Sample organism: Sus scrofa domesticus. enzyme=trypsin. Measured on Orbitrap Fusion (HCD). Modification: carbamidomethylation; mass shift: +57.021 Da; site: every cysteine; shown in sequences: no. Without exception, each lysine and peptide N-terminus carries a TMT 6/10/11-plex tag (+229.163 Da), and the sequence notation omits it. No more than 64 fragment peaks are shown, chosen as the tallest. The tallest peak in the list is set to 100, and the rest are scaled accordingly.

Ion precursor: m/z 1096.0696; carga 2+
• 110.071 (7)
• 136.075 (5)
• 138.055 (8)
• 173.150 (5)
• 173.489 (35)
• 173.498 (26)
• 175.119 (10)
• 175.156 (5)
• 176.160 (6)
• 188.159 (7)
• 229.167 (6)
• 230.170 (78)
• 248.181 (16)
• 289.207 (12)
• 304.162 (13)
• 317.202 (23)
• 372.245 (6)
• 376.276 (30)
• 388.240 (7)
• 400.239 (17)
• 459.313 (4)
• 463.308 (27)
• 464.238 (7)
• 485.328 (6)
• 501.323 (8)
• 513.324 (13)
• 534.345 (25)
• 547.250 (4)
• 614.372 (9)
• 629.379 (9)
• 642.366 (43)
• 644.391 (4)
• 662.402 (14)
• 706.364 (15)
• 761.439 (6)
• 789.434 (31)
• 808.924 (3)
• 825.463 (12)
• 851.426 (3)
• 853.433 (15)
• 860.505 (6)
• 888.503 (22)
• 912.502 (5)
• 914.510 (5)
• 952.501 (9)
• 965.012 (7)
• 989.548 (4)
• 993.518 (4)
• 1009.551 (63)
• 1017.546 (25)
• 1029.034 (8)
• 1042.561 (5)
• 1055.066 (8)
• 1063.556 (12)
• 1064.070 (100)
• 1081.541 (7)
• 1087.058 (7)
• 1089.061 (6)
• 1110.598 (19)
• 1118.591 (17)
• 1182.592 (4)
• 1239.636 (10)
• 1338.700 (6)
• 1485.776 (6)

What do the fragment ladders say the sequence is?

The neutral mass is 2190.125 Da for the 2+ precursor at m/z 1096.0696.

y ladder (C-terminus first), start = water + proton (19.018):
y1 376.276: +357.258 = K(+229.16)
y2 463.308: +87.032 = S
y3 534.345: +71.037 = A
y4 662.402: +128.057 = Q
y5 825.463: +163.061 = Y
y6 912.502: +87.039 = S
y7 1009.551: +97.049 = P
y8 1110.598: +101.047 = T
y9 1239.636: +129.038 = E
y10 1338.700: +99.064 = V
y11 1485.776: +147.076 = F
Spacing between the final y ion and MH+: 705.36 = an unassigned stretch

Beginning at a proton (1.007), read the b ions from the N-terminus:
b1 317.202: +316.195 = S with the terminal +229.16
b2 464.238: +147.036 = M(+15.99)
b4 706.364: +242.126 = a mass that would fit E + L/I
b5 853.433: +147.069 = F
b6 952.501: +99.068 = V
b7 1081.541: +129.040 = E
b8 1182.592: +101.051 = T

These steps get as far as SM(ox)<242.126>FVETPSYQASK, leaving the gaps open.

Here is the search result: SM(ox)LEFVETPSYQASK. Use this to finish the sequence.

242.126: LE, 242.127 by calculation
Its calculated mass is 2190.128 Da, and the precursor gives 2190.125.

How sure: high, 99%
Identified fragments:
136.075: Y immonium
230.170: whole tag
289.207: a1
317.202: b1
376.276: y1
400.239: b2-CH4SO
463.308: y2
464.238: b2
513.324: b3-CH4SO
534.345: y3
547.250: int(PSYQA)
642.366: b4-CH4SO
644.391: y4-H2O
662.402: y4
706.364: b4
789.434: b5-CH4SO
825.463: y5
853.433: b5
888.503: b6-CH4SO
912.502: y6
952.501: b6
1009.551: y7
1017.546: b7-CH4SO
1064.070: parent-CH4SO 2+
1081.541: b7
1087.058: parent-H2O 2+
1110.598: y8
1118.591: b8-CH4SO
1182.592: b8
1239.636: y9
1338.700: y10
1485.776: y11